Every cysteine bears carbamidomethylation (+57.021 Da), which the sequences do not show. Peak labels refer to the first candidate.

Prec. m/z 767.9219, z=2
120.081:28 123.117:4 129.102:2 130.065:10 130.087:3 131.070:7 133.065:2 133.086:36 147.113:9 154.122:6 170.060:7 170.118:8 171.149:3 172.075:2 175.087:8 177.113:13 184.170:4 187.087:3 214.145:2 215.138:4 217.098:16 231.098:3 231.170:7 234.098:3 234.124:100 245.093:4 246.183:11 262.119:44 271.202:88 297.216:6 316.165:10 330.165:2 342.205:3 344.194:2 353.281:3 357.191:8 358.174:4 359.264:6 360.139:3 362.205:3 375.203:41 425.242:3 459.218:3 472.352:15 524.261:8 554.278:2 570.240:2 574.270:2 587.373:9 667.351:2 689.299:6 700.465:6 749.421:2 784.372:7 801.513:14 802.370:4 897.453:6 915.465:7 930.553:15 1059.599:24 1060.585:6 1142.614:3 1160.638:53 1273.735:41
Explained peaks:
ion	m/z
y1	147.11
y2	246.18
y3	359.26
y4	472.35
y5	587.37
y6	700.47
y7	801.51
y8	930.55
y9	1059.60
y10	1160.64
y11	1273.74
b2	262.12
b3	375.20
y1-H2O	129.10
y1-NH3	130.09
y10-H2O	1142.61
b2-NH3	245.09
b3-H2O	357.19
b3-NH3	358.17
b4-NH3	459.22
a2	234.12
internal LT	215.14
internal TE	231.10
internal TLD	330.17
internal LDL	342.21
internal TEE	360.14
F immonium	120.08
Likeliest peptide: NFLTEETLDLLVK
Conf.: firm
PTMs: none
Molecular formula: C70H115N15O23
Precursor error: +0.1 ppm
Matched intensity: 60%
Cleavages seen: 11 of 12

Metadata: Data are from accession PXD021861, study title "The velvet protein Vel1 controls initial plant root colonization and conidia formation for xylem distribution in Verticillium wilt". The biological source of the sample is Verticillium dahliae JR2. Conditions of this sample: strain: JR2; material: mycelium; medium: potato dextrose medium; time: 72 h growth; extract: GFP-Trap affinity pull-down. Proteins were cut into peptides with trypsin. Instrument of acquisition: Q Exactive HF. Peaks come from MaxQuant's processed lists, in which most multiply charged fragments are given as 1+.